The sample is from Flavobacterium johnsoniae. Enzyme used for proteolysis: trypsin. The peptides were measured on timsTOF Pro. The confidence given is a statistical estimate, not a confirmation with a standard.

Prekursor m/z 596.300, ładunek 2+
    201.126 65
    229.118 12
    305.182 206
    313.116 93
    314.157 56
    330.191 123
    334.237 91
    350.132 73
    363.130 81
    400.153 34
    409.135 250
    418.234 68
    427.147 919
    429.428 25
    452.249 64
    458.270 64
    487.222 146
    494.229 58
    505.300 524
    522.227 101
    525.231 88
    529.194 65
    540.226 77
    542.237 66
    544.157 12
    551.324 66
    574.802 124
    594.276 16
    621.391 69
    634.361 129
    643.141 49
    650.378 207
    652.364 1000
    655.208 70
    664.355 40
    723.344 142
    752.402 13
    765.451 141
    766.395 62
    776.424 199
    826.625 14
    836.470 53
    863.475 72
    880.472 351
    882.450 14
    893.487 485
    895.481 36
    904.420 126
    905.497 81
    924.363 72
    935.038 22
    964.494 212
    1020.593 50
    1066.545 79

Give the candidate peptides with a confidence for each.
#1 [-17.0265]-QAEDLFSLGTK: confident

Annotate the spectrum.
m/z 229.118: int. DL
m/z 305.182: y3
m/z 409.135: b4-H2O
m/z 427.147: b4
m/z 505.300: y5
m/z 522.227: b5-H2O
m/z 540.226: b5
m/z 634.361: y6-H2O
m/z 652.364: y6
m/z 765.451: y7
m/z 880.472: y8

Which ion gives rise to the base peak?
m/z 652.364 is labelled y6, which refers to the last 6 residues (FSLGTK), charge 1+.

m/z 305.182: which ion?
m/z 305.182 is y3: the last 3 residues (GTK), charge 1+.